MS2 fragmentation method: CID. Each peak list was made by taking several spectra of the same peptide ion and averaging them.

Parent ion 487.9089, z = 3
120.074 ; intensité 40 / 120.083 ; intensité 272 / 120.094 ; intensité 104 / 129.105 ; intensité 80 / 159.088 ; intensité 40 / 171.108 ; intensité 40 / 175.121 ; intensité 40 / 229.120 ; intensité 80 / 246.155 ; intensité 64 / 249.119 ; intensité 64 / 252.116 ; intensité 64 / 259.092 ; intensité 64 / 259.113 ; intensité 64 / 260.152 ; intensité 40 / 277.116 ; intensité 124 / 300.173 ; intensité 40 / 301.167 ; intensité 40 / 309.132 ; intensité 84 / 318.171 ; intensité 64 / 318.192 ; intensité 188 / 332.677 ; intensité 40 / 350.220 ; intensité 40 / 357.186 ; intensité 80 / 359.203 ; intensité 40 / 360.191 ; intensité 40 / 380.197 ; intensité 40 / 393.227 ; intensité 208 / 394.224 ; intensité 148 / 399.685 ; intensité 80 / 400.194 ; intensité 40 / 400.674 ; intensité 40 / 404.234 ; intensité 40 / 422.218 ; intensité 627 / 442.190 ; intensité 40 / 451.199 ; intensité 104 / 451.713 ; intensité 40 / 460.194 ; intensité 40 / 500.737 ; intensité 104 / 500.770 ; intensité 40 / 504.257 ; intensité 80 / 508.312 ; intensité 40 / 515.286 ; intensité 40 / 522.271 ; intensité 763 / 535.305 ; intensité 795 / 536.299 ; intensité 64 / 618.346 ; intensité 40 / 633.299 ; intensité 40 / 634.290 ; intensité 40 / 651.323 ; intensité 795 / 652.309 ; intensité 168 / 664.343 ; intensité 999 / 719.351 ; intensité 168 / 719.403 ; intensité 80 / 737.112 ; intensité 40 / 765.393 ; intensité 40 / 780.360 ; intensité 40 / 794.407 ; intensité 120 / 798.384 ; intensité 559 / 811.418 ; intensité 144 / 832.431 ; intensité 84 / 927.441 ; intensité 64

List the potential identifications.
HNGILEFEEFAR
Reliability: 0.99

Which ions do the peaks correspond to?
664.343 [b6]; 535.305 [b5]; 651.323 [y5]; 522.271 [y4]; 422.218 [b4]; 798.384 [y6]; 120.083 [imm F]; 393.227 [y3]; 394.224 [a4]; 811.418 [b7]; 277.116 [internal EF]; 794.407 [b7-NH3]; 309.132 [b3]; 504.257 [y4-H2O]; 246.155 [y2]; 252.116 [b2]; 259.092 [internal EE]; 259.113 [internal EF-H2O]; 536.299 [b5 M+1]; 927.441 [y7]; 175.121 [y1]; 332.677 [b6(2+)]; 633.299 [y5-H2O]; 634.290 [y5-NH3]; 780.360 [y6-H2O]